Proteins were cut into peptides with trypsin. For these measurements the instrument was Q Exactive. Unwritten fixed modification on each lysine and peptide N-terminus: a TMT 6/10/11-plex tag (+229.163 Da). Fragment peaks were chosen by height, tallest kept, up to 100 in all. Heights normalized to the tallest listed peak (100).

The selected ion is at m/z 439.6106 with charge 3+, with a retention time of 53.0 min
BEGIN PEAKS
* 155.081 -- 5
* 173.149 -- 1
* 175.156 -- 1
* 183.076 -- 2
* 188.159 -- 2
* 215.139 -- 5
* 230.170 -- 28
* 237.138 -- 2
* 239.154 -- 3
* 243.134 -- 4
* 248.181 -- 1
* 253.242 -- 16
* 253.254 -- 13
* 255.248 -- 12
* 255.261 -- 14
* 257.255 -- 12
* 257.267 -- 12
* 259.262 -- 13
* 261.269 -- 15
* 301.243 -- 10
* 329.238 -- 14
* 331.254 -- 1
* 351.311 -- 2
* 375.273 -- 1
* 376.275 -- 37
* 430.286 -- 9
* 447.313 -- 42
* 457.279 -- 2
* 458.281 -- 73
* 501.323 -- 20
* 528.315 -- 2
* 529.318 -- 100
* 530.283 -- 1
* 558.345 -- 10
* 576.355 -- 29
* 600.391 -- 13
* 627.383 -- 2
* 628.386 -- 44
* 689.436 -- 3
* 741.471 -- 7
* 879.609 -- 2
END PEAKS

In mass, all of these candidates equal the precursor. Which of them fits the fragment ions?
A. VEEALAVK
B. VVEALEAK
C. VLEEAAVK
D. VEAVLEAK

D fits best. Totals of matched b and y ions: 3 for A, 7 for B, 2 for C and 9 for D.

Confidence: 99%
Ions assigned: 215.139 int(LE-28) | 230.170 intact tag | 243.134 int(LE) | 301.243 a1 | 329.238 b1 | 376.275 y1 | 430.286 a2 | 447.313 y2 | 458.281 b2 | 501.323 a3 | 529.318 b3 | 558.345 y3-18 | 576.355 y3 | 600.391 a4 | 628.386 b4 | 689.436 y4 | 741.471 b5